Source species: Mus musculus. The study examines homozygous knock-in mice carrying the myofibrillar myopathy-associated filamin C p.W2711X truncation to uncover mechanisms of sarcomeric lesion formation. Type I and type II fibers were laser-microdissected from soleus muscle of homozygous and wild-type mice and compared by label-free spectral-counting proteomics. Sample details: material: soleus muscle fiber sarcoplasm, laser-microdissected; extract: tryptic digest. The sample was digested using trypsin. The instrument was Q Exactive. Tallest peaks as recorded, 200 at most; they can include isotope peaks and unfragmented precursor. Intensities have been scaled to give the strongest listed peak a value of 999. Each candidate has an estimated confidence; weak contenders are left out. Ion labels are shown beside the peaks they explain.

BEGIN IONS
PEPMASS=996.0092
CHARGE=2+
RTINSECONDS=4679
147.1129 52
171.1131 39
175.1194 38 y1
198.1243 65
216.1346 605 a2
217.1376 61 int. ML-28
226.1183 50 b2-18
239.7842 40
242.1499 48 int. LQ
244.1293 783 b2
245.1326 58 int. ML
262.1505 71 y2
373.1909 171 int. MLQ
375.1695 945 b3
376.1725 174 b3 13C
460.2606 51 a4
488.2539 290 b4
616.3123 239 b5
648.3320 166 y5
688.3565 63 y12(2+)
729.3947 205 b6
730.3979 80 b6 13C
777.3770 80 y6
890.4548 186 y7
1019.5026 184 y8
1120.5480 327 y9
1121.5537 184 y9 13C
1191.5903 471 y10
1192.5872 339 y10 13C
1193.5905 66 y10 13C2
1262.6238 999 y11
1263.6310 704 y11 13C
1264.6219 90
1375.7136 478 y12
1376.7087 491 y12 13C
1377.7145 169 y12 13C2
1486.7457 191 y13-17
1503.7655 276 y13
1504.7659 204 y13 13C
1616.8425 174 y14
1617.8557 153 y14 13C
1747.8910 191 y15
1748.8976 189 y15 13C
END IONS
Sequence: (cam)-SVMLQIAATELEKEESR
How sure: 75%
Close rivals: something unlisted - 25%
Precursor neutral mass: 1990.004 Da